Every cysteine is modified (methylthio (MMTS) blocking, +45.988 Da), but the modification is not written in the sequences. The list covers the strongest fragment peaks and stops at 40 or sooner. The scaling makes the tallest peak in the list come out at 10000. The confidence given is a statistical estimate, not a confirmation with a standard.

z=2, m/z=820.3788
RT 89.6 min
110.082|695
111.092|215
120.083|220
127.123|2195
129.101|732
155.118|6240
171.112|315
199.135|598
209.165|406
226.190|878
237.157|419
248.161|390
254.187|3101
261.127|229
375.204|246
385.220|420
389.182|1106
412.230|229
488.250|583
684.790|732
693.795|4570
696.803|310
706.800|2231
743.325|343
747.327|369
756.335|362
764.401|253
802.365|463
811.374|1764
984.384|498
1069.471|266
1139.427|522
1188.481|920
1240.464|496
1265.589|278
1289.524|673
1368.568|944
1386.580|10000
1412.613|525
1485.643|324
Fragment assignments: 248.161 = y2 +TK | 385.220 = y3 +H | 984.384 = y8 | 1188.481 = y10 +GF | 1289.524 = y11 +T | 1386.580 = y12 +P | 693.795 = y12++ | 1485.643 = y13 +V | 743.325 = y13++ | 155.118 = b1 +[Delta:H(2)C(2)]-K | 254.187 = b2 +V | 696.803 = b12++ | 747.327 = b13++ +T | 129.101 = y1-H2O | 1368.568 = y12-H2O | 684.790 = y12-H2O++ | 237.157 = b2-NH3 | 127.123 = a1 | 226.190 = a2 | 811.374 = parent-H2O++ | 120.083 = imm. F
Best match: [Delta:H(2)C(2)]-KVPTGFCESSFHTK
Conf.: high, 85%
PTMs: an acetaldehyde adduct on the N-terminus; Monoisotopic mass: 1638.7534 Da; Neutral mass: 1638.743 Da; Order not fixed by the main ion series: G5-F6, C7-F11

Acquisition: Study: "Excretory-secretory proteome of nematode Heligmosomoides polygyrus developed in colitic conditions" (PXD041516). The sample under study is from Heligmosomoides polygyrus bakeri. Sample conditions: material: excretory-secretory products; time: L4 stage (6 days post infection). The proteins underwent trypsin digestion. These spectra were measured on LTQ Orbitrap Elite.